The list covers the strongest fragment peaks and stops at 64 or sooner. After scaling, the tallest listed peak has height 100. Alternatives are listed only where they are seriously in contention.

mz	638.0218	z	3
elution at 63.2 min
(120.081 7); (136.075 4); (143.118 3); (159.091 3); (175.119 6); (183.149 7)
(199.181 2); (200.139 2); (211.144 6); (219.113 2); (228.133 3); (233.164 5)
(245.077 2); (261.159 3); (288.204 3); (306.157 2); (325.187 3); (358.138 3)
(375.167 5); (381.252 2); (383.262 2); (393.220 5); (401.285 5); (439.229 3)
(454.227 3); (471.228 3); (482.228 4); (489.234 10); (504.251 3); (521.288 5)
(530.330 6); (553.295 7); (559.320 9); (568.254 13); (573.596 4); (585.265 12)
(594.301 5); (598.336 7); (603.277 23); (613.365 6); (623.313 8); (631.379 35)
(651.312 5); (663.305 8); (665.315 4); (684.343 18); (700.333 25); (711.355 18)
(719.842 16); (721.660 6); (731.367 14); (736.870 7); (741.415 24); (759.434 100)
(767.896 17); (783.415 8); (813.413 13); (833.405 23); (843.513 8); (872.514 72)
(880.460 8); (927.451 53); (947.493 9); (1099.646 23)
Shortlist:
  NPYIDPINILQTEILR, probability 99%
Mods: none | Elemental formula: C87H142N22O26 | Calculated mass: 1911.0466 Da | Bond coverage: 12 of 15 | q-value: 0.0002 | Protein: Phosphoenolpyruvate carboxylase (PPAR00522_LOCUS15599, A0A7S0V6Q7) | Position in protein: 397-412 | Measured neutral mass: 1911.044 Da | Order not fixed by the main ion series: N1-Y3, I4-D5
Fragment annotation:
mz,ion
136.075,immonium Y
175.119,y1
183.149,internal PI-CO
200.139,internal IN-CO
211.144,internal PI
228.133,internal IN
288.204,y2
325.187,internal PIN
358.138,b3-NH3
375.167,b3
401.285,y3
471.228,b4-NH3
489.234,internal PYID
530.330,y4
585.265,b5-H2O
603.277,b5
613.365,y5-H2O
631.379,y5
700.333,b6
741.415,y6-H2O
759.434,y6
813.413,b7
872.514,y7
927.451,b8
1099.646,y9

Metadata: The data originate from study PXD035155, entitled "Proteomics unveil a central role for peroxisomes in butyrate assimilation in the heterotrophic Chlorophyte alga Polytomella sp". This one is from Polytomella sp. SAG 198.80. The study asks which metabolic pathways let the non-photosynthetic green alga Polytomella sp. assimilate butyrate, a volatile fatty acid found in dark fermentation effluents. Cells were grown on acetate or butyrate at 1 gC/L, sampled in exponential phase and compared by label-free quantitative proteomics, with three biological replicates per carbon source. Sample details: strain: SAG 198.80; material: cells; medium: HBP medium with butyrate (1 gC/L); time: exponential growth phase. Cleavage enzyme: trypsin. Which instrument? Q Exactive HF.